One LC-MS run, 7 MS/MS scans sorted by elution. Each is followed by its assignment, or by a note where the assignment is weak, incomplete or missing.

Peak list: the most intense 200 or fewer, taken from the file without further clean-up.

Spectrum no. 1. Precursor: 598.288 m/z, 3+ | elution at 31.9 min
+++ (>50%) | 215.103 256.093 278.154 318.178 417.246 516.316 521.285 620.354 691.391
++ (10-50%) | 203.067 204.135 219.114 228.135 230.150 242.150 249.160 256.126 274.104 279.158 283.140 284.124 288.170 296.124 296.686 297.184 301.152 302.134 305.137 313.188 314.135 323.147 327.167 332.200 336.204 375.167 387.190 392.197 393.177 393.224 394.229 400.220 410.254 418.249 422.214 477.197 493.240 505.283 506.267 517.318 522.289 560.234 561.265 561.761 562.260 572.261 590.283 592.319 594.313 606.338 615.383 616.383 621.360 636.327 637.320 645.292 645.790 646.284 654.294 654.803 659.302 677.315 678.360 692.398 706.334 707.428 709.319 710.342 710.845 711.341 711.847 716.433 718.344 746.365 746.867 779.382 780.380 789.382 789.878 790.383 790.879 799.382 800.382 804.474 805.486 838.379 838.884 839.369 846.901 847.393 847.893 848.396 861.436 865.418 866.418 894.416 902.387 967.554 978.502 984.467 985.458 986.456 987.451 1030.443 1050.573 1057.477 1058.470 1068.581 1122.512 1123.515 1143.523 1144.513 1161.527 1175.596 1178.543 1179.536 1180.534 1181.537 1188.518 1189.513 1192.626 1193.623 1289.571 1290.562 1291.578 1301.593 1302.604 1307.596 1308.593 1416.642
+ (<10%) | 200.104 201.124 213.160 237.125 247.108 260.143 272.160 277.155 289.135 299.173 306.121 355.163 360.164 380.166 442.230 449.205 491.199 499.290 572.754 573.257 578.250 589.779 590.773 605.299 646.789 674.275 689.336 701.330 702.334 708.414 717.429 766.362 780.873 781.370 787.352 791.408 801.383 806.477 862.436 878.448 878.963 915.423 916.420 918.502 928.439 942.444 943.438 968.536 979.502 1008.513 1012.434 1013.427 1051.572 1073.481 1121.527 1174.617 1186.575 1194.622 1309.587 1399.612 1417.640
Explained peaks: 278.154 = y2 +MK, 392.197 = y3 +N, 505.283 = y4 +L, 636.327 = y5 +M, 799.382 = y6 +Y, 928.439 = y7 +Q[Deamidated], 985.458 = y8 +G, 493.240 = y8++, 1122.512 = y9 +H, 561.761 = y9++, 1179.536 = y10 +G, 590.283 = y10++, 1307.596 = y11 +Q, 654.294 = y11++, 710.845 = y12++ +L, 746.365 = y13++ +A, 789.878 = y14++ +S, 847.393 = y15++ +D, 215.103 = b2 +VD, 302.134 = b3 +S, 865.418 = b9, 701.330 = b13++, 260.143 = y2-H2O, 375.167 = y3-NH3, 645.790 = y11-NH3++, 702.334 = y12-NH3++, 781.370 = y14-NH3++, 838.379 = y15-H2O++, 838.884 = y15-NH3++, 284.124 = b3-H2O, 355.163 = b4-H2O, 790.383 = b8-H2O, 256.093 = internal DSA-H2O, 272.160 = internal SAL, 274.104 = internal DSA, 299.173 = internal LQG, 313.188 = internal ALQ, 323.147 = internal QGH, 387.190 = internal DSAL, 400.220 = internal SALQ, 279.158 = y2 M+1, 562.260 = y9++ M+1, 711.341 = y12++ M+1, 711.847 = y12++ M+2, 746.867 = y13++ M+1, 847.893 = y15++ M+1, 848.396 = y15++ M+2, 866.418 = b9 M+1, 986.456 = y8 M+1, 987.451 = y8 M+2, 1123.515 = y9 M+1, 1180.534 = y10 M+1, 1181.537 = y10 M+2, 1308.593 = y11 M+1, 1309.587 = y11 M+2
Possible identities: {"VDSALQGHGQ[Deamidated]YMLNMK": "55%", "VDSALQGHGQYMLN[Deamidated]MK": "40%"}

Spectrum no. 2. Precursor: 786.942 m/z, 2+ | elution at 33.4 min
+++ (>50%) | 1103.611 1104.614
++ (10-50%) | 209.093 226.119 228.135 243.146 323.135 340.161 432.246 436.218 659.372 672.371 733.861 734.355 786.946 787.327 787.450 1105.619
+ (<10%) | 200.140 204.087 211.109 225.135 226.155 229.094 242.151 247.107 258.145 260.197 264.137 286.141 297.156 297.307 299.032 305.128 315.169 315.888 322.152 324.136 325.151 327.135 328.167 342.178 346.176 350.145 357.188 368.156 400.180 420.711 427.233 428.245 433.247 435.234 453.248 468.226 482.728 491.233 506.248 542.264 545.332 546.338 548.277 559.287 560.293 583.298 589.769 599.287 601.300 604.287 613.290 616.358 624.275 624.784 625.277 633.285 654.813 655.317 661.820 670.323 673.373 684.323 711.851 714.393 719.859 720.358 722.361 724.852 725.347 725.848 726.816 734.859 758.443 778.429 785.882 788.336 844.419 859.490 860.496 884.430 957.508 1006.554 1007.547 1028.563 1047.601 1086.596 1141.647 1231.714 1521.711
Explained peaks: 260.197 = y2 +IK, 432.246 = y3 +D[Carbamidomethyl], 545.332 = y4 +I, 659.372 = y5 +N, 758.443 = y6 +V, 859.490 = y7 +T, 1006.554 = y8 +F, 1103.611 = y9 +P, 1231.714 = y10 +K, 616.358 = y10++, 228.135 = b2 +LN, 342.178 = b3 +N, 714.393 = b6 +KPF, 1028.563 = b9 +TVN, 1141.647 = b10 +I, 1086.596 = y9-NH3, 211.109 = b2-NH3, 325.151 = b3-NH3, 453.248 = b4-NH3, 200.140 = a2, 778.429 = prec-NH3++, 786.946 = prec++, 297.156 = internal TVN-H2O, 315.169 = internal TVN, 328.167 = internal PFT-H2O, 346.176 = internal PFT, 357.188 = internal NNK, 559.287 = internal PFTVN, 672.371 = internal PFTVNI, 433.247 = y3 M+1, 546.338 = y4 M+1, 560.293 = internal PFTVN M+1, 673.373 = internal PFTVNI M+1, 787.450 = prec++ M+1, 860.496 = y7 M+1, 1104.614 = y9 M+1, 1105.619 = y9 M+2
Possible identities: {"LNNKPFTVNID[Carbamidomethyl]IK": "90%"}
Elemental formula: C71H117N19O21 | Matched intensity: 50% | Order not shown by the fragments: L1-N2, I12-K13

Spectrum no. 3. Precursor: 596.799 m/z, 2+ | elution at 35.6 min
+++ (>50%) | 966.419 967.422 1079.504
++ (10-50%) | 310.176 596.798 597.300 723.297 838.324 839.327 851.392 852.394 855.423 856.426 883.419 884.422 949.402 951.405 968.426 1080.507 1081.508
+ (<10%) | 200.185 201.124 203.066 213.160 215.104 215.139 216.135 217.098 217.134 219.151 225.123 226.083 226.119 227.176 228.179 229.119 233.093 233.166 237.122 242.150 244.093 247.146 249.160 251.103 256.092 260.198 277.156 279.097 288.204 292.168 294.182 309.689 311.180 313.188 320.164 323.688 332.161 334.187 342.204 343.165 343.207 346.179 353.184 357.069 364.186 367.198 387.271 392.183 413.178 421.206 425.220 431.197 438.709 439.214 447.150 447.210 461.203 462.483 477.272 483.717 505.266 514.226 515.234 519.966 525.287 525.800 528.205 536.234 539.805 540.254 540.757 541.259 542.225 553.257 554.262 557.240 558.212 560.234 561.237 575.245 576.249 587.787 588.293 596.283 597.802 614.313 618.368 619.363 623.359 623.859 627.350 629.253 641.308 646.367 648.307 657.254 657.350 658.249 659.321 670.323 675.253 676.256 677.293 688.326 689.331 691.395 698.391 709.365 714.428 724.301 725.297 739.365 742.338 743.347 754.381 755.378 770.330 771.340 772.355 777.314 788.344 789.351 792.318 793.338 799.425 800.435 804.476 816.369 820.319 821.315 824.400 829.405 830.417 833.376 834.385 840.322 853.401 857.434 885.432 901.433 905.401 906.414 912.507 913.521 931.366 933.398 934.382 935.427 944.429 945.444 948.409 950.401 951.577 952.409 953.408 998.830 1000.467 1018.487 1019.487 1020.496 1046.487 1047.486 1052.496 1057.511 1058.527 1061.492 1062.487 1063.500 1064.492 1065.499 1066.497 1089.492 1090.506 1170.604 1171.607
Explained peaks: 310.176 = y2 +YK, 461.203 = y3 +E[Cation:Na], 575.245 = y4 +N, 688.326 = y5 +I, 851.392 = y6 +Y, 966.419 = y7 +D, 483.717 = y7++, 1079.504 = y8 +L, 540.254 = y8++, 227.176 = b2 +IL, 342.204 = b3 +D, 505.266 = b4 +Y, 883.419 = b7 +INE[Cation:Na], 1046.487 = b8 +Y, 292.168 = y2-H2O, 558.212 = y4-NH3, 670.323 = y5-H2O, 833.376 = y6-H2O, 948.409 = y7-H2O, 1061.492 = y8-H2O, 477.272 = a4, 855.423 = a7, 1018.487 = a8, 587.787 = prec-H2O++, 596.798 = prec++, 201.124 = internal LD-CO, 229.119 = internal LD, 249.160 = internal YI-CO, 251.103 = internal DY-CO, 277.156 = internal YI, 279.097 = internal DY, 392.183 = internal LDY, 542.225 = internal YINE[Cation:Na], 228.179 = b2 M+1, 311.180 = y2 M+1, 343.207 = b3 M+1, 540.757 = y8++ M+1, 541.259 = y8++ M+2, 576.249 = y4 M+1, 597.300 = prec++ M+1, 597.802 = prec++ M+2, 689.331 = y5 M+1, 834.385 = y6-H2O M+1, 852.394 = y6 M+1, 853.401 = y6 M+2, 856.426 = a7 M+1, 857.434 = a7 M+2, 884.422 = b7 M+1, 885.432 = b7 M+2, 967.422 = y7 M+1, 968.426 = y7 M+2, 1019.487 = a8 M+1, 1020.496 = a8 M+2, 1047.486 = b8 M+1, 1062.487 = y8-H2O M+1, 1063.500 = y8-H2O M+2, 1080.507 = y8 M+1, 1081.508 = y8 M+2
Possible identities: {"ILDYINEYK, carrying a sodium ion in place of a proton (+21.982 Da) at an undetermined site": "90%"}

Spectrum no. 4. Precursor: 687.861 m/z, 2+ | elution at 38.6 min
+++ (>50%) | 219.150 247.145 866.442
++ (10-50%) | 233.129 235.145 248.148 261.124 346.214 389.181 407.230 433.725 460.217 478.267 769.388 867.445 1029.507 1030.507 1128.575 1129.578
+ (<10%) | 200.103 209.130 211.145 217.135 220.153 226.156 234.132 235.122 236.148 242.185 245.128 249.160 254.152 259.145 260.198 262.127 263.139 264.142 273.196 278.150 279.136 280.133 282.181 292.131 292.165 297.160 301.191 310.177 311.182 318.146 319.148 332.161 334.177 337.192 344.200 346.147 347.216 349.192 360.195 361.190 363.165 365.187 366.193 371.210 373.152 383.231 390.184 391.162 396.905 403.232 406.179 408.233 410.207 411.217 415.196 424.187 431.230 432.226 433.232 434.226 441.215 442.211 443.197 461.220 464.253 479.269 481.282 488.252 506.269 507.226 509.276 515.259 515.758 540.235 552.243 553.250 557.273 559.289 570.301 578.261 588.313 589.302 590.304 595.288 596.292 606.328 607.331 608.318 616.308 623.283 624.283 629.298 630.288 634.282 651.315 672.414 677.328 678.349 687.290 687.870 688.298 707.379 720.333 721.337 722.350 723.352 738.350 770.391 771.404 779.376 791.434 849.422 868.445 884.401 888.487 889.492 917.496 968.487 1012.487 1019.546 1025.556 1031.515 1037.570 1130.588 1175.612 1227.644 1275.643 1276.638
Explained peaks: 310.177 = y2 +YK, 407.230 = y3 +P, 478.267 = y4 +A, 866.442 = y7 +PYQ, 433.725 = y7++, 1029.507 = y8 +Y, 515.259 = y8++, 1128.575 = y9 +V, 1275.643 = y10 +F, 247.145 = b2 +VF, 346.214 = b3 +V, 509.276 = b4 +Y, 606.328 = b5 +P, 769.388 = b6 +Y, 968.487 = b8 +QA, 292.165 = y2-H2O, 589.302 = y5-NH3, 849.422 = y7-NH3, 1012.487 = y8-NH3, 219.150 = a2, 481.282 = a4, 200.103 = internal QA, 233.129 = internal YP-CO, 235.145 = internal VY-CO, 261.124 = internal YP, 263.139 = internal VY, 292.131 = internal YQ, 332.161 = internal APY, 360.195 = internal VYP, 363.165 = internal YQA, 389.181 = internal PYQ, 410.207 = internal FVY, 424.187 = internal YPY, 460.217 = internal PYQA, 552.243 = internal YPYQ, 557.273 = internal PYQAP, 720.333 = internal PYQAPY, 220.153 = a2 M+1, 234.132 = internal YP-CO M+1, 236.148 = internal VY-CO M+1, 248.148 = b2 M+1, 262.127 = internal YP M+1, 264.142 = internal VY M+1, 311.182 = y2 M+1, 347.216 = b3 M+1, 390.184 = internal PYQ M+1, 408.233 = y3 M+1, 434.226 = y7++ M+1, 461.220 = internal PYQA M+1, 479.269 = y4 M+1, 515.758 = y8++ M+1, 553.250 = internal YPYQ M+1, 590.304 = y5-NH3 M+1, 607.331 = b5 M+1, 721.337 = internal PYQAPY M+1, 770.391 = b6 M+1, 867.445 = y7 M+1, 868.445 = y7 M+2, 1030.507 = y8 M+1, 1031.515 = y8 M+2, 1129.578 = y9 M+1, 1130.588 = y9 M+2, 1276.638 = y10 M+1
Possible identities: {"VFVYPYQAPYK": "99%"}
Elemental formula: C70H95N13O16 | Matched intensity: 85% | Order not shown by the fragments: Y10-K11

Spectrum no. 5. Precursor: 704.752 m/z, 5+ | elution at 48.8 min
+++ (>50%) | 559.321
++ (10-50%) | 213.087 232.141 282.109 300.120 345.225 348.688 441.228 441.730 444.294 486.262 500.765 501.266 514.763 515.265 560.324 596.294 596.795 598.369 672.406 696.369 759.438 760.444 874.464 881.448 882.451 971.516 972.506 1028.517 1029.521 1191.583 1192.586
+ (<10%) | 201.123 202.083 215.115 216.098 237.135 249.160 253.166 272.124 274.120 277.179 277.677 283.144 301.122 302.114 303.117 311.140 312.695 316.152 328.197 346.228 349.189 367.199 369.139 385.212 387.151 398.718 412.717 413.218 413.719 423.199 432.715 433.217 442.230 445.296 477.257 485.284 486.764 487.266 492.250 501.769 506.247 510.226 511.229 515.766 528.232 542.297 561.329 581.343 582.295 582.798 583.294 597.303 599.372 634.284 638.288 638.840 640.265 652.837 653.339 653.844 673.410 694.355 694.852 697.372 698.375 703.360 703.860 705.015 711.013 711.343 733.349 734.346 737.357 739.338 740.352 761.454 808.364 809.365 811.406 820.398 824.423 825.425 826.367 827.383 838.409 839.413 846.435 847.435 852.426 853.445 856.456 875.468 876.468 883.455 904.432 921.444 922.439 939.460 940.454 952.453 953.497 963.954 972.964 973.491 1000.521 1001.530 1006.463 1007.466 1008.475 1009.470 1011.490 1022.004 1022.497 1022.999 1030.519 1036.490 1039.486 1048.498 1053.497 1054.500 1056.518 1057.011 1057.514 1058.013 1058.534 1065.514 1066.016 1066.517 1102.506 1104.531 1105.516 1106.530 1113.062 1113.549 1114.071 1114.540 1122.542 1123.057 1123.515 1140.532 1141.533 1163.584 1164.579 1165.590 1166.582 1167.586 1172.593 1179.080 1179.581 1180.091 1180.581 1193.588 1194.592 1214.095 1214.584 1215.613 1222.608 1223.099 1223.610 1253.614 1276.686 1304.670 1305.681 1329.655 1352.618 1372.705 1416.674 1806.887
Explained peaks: 232.141 = y2 +GR, 345.225 = y3 +L, 444.294 = y4 +V, 559.321 = y5 +D, 672.406 = y6 +I, 759.438 = y7 +S, 874.464 = y8 +D, 971.516 = y9 +P, 486.262 = y9++, 1172.593 = y11 +NS, 1372.705 = y13 +SI, 1222.608 = y22++, 215.115 = y2-NH3, 328.197 = y3-NH3, 542.297 = y5-NH3, 856.456 = y8-H2O, 477.257 = y9-H2O++, 824.423 = y15-H2O++, 1214.095 = y22-NH3++, 253.166 = b2-NH3, 1065.514 = b18-H2O++, 282.109 = internal SPD-H2O, 300.120 = internal SPD, 316.152 = internal DSI, 385.212 = internal DVLG, 387.151 = internal SPDS, 423.199 = internal EH[Carbamidomethyl]V, 492.250 = internal YITN, 528.232 = internal PDSID, 301.122 = internal SPD M+1, 346.228 = y3 M+1, 445.296 = y4 M+1, 486.764 = y9++ M+1, 487.266 = y9++ M+2, 560.324 = y5 M+1, 561.329 = y5 M+2, 673.410 = y6 M+1, 760.444 = y7 M+1, 875.468 = y8 M+1, 876.468 = y8 M+2, 1066.016 = b18-H2O++ M+1, 1066.517 = b18-H2O++ M+2, 1223.099 = y22++ M+1, 1223.610 = y22++ M+2
Possible identities: {"IRDMIDQGFYITNTGEH[Carbamidomethyl]VSINSPDSIDVLGR": "15%", "[Carbamidomethyl]-IRDMIDQGFYITNTGEHVSINSPDSIDVLGR": "10%", "IRDMIDQGFYITNTGE[Carbamidomethyl]HVSINSPDSIDVLGR": "10%"}

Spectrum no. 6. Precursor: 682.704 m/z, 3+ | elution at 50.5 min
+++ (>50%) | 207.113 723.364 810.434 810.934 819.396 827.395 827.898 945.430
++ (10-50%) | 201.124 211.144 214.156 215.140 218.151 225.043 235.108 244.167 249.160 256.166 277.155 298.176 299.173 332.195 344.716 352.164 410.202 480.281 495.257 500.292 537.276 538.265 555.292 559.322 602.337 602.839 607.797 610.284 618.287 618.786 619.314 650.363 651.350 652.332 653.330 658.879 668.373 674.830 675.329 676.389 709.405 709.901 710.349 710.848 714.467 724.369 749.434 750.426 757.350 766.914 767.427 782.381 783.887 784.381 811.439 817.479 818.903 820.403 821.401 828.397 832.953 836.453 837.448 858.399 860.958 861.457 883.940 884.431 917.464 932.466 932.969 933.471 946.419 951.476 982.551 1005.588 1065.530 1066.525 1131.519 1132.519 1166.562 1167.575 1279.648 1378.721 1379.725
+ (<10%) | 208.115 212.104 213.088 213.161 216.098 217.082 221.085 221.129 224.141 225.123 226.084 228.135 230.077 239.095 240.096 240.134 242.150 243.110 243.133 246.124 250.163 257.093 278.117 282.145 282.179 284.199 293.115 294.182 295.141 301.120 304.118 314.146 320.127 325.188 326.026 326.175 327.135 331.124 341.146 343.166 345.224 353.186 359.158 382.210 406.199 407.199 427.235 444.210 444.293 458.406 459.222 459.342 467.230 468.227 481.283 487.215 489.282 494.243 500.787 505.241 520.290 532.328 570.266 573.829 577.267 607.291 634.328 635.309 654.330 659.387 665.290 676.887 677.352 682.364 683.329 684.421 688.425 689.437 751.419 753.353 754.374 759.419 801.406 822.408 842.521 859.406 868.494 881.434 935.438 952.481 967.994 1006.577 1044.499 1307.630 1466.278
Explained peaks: 294.182 = y2 +FK, 480.281 = y3 +K[Carboxymethyl], 652.332 = y5 +GD, 723.364 = y6 +A, 836.453 = y7 +L, 951.476 = y8 +D, 1065.530 = y9 +N, 1166.562 = y10 +T, 1279.648 = y11 +L, 1378.721 = y12 +V, 242.150 = b2 +QL, 555.292 = b5 +QNA, 668.373 = b6 +I, 767.427 = b7 +V, 277.155 = y2-NH3, 634.328 = y5-H2O, 635.309 = y5-NH3, 224.141 = b2-H2O, 225.123 = b2-NH3, 353.186 = b3-NH3, 467.230 = b4-NH3, 537.276 = b5-H2O, 538.265 = b5-NH3, 650.363 = b6-H2O, 651.350 = b6-NH3, 749.434 = b7-H2O, 750.426 = b7-NH3, 214.156 = a2, 284.199 = internal AIV, 299.173 = internal NAI, 314.146 = internal QNA, 331.124 = internal TND, 359.158 = internal GDK[Carboxymethyl], 444.210 = internal LTND, 481.283 = y3 M+1, 653.330 = y5 M+1, 654.330 = y5 M+2, 724.369 = y6 M+1, 952.481 = y8 M+1, 1066.525 = y9 M+1, 1167.575 = y10 M+1, 1379.725 = y12 M+1
Possible identities: {"QLQNAIVLTNDLAGDK[Carboxymethyl]FK": "75%"}

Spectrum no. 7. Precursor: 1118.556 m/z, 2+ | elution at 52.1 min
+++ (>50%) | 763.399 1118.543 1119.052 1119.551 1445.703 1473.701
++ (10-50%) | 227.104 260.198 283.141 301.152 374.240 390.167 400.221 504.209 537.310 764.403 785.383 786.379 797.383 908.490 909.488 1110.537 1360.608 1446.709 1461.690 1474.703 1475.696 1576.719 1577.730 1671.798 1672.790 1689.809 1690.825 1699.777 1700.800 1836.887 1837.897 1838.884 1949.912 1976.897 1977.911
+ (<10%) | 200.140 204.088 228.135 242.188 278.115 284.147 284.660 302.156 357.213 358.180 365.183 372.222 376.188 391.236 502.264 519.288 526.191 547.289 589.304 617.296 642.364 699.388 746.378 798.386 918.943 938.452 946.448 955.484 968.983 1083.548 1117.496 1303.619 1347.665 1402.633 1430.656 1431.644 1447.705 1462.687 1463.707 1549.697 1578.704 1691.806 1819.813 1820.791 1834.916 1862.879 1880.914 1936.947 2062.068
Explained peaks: nothing assigned
Possible identities: no peptide assigned

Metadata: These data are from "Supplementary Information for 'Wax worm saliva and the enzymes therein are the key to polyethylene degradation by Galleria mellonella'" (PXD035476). Sampled organism(s): Galleria mellonella. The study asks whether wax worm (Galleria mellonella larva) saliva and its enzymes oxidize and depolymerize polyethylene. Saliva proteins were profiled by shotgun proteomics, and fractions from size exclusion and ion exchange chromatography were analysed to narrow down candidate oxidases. Saliva diluted in Tris-Cl/NaCl/DTT/glycerol buffer; tryptic peptides separated on Easy-nLC 1000 with PepMap C18 (15 cm), 60 min gradient; Q Exactive HF, data-dependent top-15 HCD, positive mode; Sequest/Proteome Discoverer search. Sample conditions: material: saliva; time: larva; medium: beeswax. Protease: trypsin. Mass spectrometer used: Q Exactive HF.